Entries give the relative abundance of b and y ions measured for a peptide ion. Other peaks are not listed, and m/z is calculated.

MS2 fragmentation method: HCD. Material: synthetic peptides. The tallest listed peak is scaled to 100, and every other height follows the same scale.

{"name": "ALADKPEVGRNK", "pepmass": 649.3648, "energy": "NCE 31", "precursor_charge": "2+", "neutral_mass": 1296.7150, "ions": [[147.113, 1, "y(1)"], [185.128, 26, "b(2)"], [256.166, 7, "b(3)"], [261.156, 2, "y(2)"], [371.193, 18, "b(4)"], [400.225, 7, "y(7) 2+"], [417.257, 1, "y(3)"], [464.272, 28, "y(8) 2+"], [474.278, 7, "y(4)"], [499.287, 5, "b(5)"], [519.291, 1, "b(10) 2+"], [521.786, 7, "y(9) 2+"], [557.304, 20, "y(10) 2+"], [573.347, 8, "y(5)"], [576.312, 3, "b(11) 2+"], [596.340, 1, "b(6)"], [613.846, 8, "y(11) 2+"], [702.389, 4, "y(6)"], [725.383, 2, "b(7)"], [799.442, 100, "y(7)"], [824.451, 2, "b(8)"], [927.537, 10, "y(8)"], [1037.574, 1, "b(10)"], [1042.564, 7, "y(9)"], [1113.601, 7, "y(10)"]]}

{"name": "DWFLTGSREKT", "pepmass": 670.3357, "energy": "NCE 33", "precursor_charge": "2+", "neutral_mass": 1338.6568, "ions": [[120.066, 1, "y(1)"], [248.160, 2, "y(2)"], [302.114, 100, "b(2)"], [339.182, 1, "y(6) 2+"], [377.203, 1, "y(3)"], [389.706, 3, "y(7) 2+"], [446.248, 3, "y(8) 2+"], [449.182, 26, "b(3)"], [519.783, 8, "y(9) 2+"], [533.304, 2, "y(4)"], [562.266, 2, "b(4)"], [610.807, 1, "b(10) 2+"], [612.822, 2, "y(10) 2+"], [620.336, 4, "y(5)"], [663.314, 1, "b(5)"], [677.358, 23, "y(6)"], [778.405, 48, "y(7)"], [891.489, 31, "y(8)"], [963.468, 1, "b(8)"], [1038.558, 20, "y(9)"], [1092.511, 1, "b(9)"], [1220.606, 1, "b(10)"]]}

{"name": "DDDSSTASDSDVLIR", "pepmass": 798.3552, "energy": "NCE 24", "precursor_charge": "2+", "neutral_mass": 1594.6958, "ions": [[175.119, 16, "y(1)"], [231.061, 14, "b(2)"], [288.203, 11, "y(2)"], [346.088, 28, "b(3)"], [401.287, 21, "y(3)"], [433.120, 29, "b(4)"], [500.355, 8, "y(4)"], [520.152, 7, "b(5)"], [538.783, 1, "y(10) 2+"], [582.299, 1, "y(11) 2+"], [615.382, 6, "y(5)"], [621.200, 6, "b(6)"], [625.815, 2, "y(12) 2+"], [683.328, 1, "y(13) 2+"], [692.237, 10, "b(7)"], [702.414, 17, "y(6)"], [779.269, 4, "b(8)"], [817.441, 30, "y(7)"], [894.296, 2, "b(9)"], [904.473, 100, "y(8)"], [975.511, 69, "y(9)"], [981.328, 1, "b(10)"], [1076.558, 48, "y(10)"], [1096.355, 2, "b(11)"], [1163.590, 27, "y(11)"], [1195.423, 2, "b(12)"], [1250.622, 8, "y(12)"], [1308.507, 2, "b(13)"], [1365.649, 1, "y(13)"], [1421.591, 1, "b(14)"]]}

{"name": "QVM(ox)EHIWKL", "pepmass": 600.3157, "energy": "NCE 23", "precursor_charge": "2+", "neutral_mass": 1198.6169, "ions": [[260.197, 100, "y(2)"], [446.276, 59, "y(3)"], [534.768, 94, "b(8) 2+"], [696.419, 30, "y(5)"], [754.355, 69, "b(6)"], [940.435, 73, "b(7)"], [972.497, 73, "y(7)"]]}

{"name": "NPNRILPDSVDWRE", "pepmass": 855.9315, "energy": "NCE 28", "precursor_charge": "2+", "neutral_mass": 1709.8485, "ions": [[148.060, 2, "y(1)"], [212.103, 1, "b(2)"], [304.162, 1, "y(2)"], [482.247, 2, "b(4)"], [490.241, 100, "y(3)"], [595.331, 2, "b(5)"], [605.268, 3, "y(4)"], [693.362, 1, "y(11) 2+"], [704.336, 1, "y(5)"], [704.354, 1, "b(12) 2+"], [708.415, 7, "b(6)"], [750.384, 5, "y(12) 2+"], [782.405, 11, "b(13) 2+"], [791.368, 34, "y(6)"], [798.910, 1, "y(13) 2+"], [920.495, 28, "b(8)"], [1003.448, 6, "y(8)"], [1007.527, 1, "b(9)"], [1106.595, 2, "b(10)"], [1116.532, 3, "y(9)"], [1221.622, 66, "b(11)"], [1229.616, 3, "y(10)"], [1407.702, 1, "b(12)"]]}

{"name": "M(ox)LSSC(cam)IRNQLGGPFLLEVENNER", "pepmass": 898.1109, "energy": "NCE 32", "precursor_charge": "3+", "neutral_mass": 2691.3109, "ions": [[175.119, 25, "y(1)"], [261.127, 45, "b(2)"], [348.159, 10, "b(3)"], [418.204, 8, "y(3)"], [532.247, 37, "y(4)"], [553.758, 13, "b(9) 2+"], [610.300, 8, "b(10) 2+"], [661.290, 43, "y(5)"], [667.321, 13, "b(12) 2+"], [715.848, 7, "b(13) 2+"], [760.358, 64, "y(6)"], [889.401, 93, "y(7)"], [993.014, 13, "y(17) 2+"], [1002.485, 100, "y(8)"], [1106.508, 10, "b(9)"], [1115.569, 38, "y(9)"], [1173.087, 27, "y(20) 2+"], [1216.603, 61, "y(21) 2+"], [1219.592, 18, "b(10)"], [1262.638, 12, "y(10)"], [1276.614, 8, "b(11)"], [1333.635, 23, "b(12)"], [1359.690, 11, "y(11)"], [1416.712, 8, "y(12)"]]}

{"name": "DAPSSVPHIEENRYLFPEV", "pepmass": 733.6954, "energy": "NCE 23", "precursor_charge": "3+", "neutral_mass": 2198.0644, "ions": [[118.086, 18, "y(1)"], [187.071, 25, "b(2)"], [247.129, 3, "y(2)"], [284.124, 3, "b(3)"], [344.182, 100, "y(3)"], [491.250, 22, "y(4)"], [773.388, 2, "y(12) 2+"], [798.376, 2, "b(14) 2+"], [821.915, 22, "y(13) 2+"], [854.918, 12, "b(15) 2+"], [871.449, 6, "y(14) 2+"], [914.965, 14, "y(15) 2+"], [928.452, 46, "b(16) 2+"], [958.481, 23, "y(16) 2+"], [1007.007, 68, "y(17) 2+"], [1037.542, 2, "y(8)"], [1041.500, 18, "b(18) 2+"], [1042.526, 5, "y(18) 2+"]]}